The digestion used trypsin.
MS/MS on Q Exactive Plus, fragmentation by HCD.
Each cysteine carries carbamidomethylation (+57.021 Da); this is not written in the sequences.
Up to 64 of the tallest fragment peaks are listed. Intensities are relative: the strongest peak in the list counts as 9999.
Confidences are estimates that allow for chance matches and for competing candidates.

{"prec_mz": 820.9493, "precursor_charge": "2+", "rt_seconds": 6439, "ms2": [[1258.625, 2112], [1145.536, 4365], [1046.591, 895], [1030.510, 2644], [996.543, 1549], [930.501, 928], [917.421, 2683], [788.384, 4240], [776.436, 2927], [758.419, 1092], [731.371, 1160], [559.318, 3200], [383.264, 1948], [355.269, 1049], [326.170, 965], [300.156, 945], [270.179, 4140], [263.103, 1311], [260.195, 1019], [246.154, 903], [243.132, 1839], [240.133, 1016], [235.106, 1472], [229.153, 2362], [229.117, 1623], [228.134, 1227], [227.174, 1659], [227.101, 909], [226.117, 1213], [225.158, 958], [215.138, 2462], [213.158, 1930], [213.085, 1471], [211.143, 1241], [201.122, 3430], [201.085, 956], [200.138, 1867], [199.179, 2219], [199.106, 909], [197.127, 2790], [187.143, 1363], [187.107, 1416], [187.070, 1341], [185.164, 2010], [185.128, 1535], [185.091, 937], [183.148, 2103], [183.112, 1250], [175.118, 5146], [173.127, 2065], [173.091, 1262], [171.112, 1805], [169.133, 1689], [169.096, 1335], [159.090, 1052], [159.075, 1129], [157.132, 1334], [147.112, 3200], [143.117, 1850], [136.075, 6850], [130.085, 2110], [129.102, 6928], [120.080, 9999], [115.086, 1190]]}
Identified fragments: 175.118 = y1; 246.154 = y2; 559.318 = y5; 731.371 = y7; 788.384 = y8; 917.421 = y9; 1030.510 = y10; 1145.536 = y11; 1258.625 = y12; 171.112 = b2; 270.179 = b3; 383.264 = b4; 143.117 = a2; 355.269 = a4; 300.156 = LEG internal
First choice: IGVLIDLEGGDEALAR
Match confidence: 0.99
Mods: none; Formula: C71H121N19O25; Calculated monoisotopic mass: 1639.8781 Da; Precursor error: +3.6 ppm; Intensity explained: 28%; Measured neutral mass: 1639.884 Da; Residues the ladder does not order: I1-G2, G10-D11, E12-L14